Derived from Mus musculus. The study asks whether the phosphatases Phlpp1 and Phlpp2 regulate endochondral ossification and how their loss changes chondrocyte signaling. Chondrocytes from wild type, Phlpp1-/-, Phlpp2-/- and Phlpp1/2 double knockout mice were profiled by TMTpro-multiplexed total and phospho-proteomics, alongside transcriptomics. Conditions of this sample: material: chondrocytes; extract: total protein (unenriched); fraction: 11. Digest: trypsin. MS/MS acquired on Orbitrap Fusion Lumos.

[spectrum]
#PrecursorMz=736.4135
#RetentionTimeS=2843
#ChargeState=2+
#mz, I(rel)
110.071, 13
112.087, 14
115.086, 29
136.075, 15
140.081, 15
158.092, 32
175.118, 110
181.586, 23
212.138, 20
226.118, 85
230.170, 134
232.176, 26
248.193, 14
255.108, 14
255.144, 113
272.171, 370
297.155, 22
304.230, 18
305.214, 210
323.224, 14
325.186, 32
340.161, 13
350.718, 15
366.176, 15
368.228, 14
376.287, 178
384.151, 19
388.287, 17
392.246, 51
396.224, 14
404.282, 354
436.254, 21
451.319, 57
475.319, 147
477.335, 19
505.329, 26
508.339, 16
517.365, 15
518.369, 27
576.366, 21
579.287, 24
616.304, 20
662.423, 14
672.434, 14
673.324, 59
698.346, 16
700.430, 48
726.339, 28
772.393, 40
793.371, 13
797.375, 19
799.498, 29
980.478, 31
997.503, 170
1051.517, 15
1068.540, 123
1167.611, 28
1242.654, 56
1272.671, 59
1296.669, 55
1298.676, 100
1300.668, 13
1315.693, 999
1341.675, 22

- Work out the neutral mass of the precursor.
  1470.812 Da, found by subtracting 1.00728 from the m/z and multiplying the difference by 2.

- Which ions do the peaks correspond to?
  * 175.118 = y1+
* 272.171 = y2+
* 616.304 = y6+
* 673.324 = y7+
* 772.393 = y8+
* 997.503 = y10+
* 1068.540 = y11+
* 404.282 = b1+
* 475.319 = b2+
* 700.430 = b4+
* 799.498 = b5+
* 158.092 = y1-NH3+
* 255.144 = y2-NH3+
* 980.478 = y10-NH3+
* 1051.517 = y11-NH3+
* 376.287 = a1+
* 672.434 = a4+
* 226.118 = int PQ
* 297.155 = int APQ
* 325.186 = int PQV
* 396.224 = int APQV
* 112.087 = imm(R-NH3)
* 305.214 = tag ion

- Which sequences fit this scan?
  [TMTpro]-VAPQVGGGTEPR
Match confidence: confident, 99%
Also possible: n/a